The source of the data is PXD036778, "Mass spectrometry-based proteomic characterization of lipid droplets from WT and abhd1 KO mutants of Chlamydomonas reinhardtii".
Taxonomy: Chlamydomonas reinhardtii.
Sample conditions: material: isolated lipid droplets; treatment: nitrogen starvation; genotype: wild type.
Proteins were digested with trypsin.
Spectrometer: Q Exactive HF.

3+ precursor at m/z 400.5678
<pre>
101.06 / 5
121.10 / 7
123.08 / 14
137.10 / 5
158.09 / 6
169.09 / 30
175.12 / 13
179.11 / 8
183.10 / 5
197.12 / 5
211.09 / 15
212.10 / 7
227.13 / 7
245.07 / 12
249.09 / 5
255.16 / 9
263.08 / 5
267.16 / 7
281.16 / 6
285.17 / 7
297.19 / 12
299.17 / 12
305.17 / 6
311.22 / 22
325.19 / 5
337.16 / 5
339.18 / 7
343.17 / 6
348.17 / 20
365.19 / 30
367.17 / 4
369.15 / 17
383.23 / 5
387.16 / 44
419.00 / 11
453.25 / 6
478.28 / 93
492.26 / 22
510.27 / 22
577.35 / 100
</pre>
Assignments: 175.12 [y1+ +R]; 365.19 [y2+ +W(kyn)]; 183.10 [y2++]; 478.28 [y3+ +I]; 577.35 [y4+ +V]; 299.17 [b3+ +QVA]; 453.25 [b5+ +PG]; 510.27 [b6+ +G]; 158.09 [y1-NH3+]; 348.17 [y2-NH3+]; 281.16 [b3-H2O+]; 492.26 [b6-H2O+]; 212.10 [internal-PGG]; 325.19 [internal-VAPG]
Possible peptides:
#1 QVAPGGIVIW(kyn)R (90%)
Modifications: oxidation to kynurenine on W10 | Formula: C55H90N16O14 | Theoretical neutral mass: 1198.6822 Da | Intensity explained: 55% | Bonds covered: 7 of 10 | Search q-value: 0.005 | Protein match: Betaine lipid synthase (BTA1, Q6DN05) | Position in protein: 605-615 | Protein's organism: Chlamydomonas reinhardtii | Stretches of unproven order: Q1-A3, P4-G5